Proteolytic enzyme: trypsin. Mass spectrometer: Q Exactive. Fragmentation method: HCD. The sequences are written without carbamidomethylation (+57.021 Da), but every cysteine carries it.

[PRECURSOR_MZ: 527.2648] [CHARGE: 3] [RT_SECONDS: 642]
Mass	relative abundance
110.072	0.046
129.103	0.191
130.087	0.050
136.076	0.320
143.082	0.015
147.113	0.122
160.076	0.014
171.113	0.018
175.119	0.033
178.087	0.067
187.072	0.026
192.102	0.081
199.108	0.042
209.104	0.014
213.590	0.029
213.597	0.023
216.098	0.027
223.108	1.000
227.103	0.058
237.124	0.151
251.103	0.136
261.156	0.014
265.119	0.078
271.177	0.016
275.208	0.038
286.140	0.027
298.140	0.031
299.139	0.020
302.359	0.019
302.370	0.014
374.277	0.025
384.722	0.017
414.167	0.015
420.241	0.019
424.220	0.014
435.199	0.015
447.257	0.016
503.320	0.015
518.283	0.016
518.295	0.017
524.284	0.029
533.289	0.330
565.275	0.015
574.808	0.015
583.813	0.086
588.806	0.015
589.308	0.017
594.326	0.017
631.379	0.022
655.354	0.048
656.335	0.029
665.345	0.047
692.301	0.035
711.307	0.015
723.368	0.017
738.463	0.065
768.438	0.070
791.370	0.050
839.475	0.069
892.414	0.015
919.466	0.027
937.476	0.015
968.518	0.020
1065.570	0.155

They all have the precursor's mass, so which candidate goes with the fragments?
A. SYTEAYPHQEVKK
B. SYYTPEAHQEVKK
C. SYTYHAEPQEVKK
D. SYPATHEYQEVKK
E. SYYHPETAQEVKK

Choice B, SYYTPEAHQEVKK.

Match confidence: confident
Peak identities: 110.072 imm H, 129.103 y1-H2O, 130.087 y1-NH3, 136.076 imm Y, 147.113 y1, 171.113 TP-CO internal, 199.108 TP internal, 209.104 AH internal, 223.108 a2, 227.103 PE internal, 237.124 YT-CO internal, 251.103 b2, 265.119 YT internal, 275.208 y2, 298.140 PEA internal, 374.277 y3, 384.722 y6++, 414.167 b3, 420.241 y7++, 435.199 PEAH internal, 503.320 y4, 524.284 y9-H2O++, 533.289 y9++, 574.808 y10-H2O++, 583.813 y10++, 631.379 y5, 656.335 y11-H2O++, 665.345 y11++, 692.301 PEAHQE internal, 768.438 y6, 839.475 y7, 968.518 y8, 1065.570 y9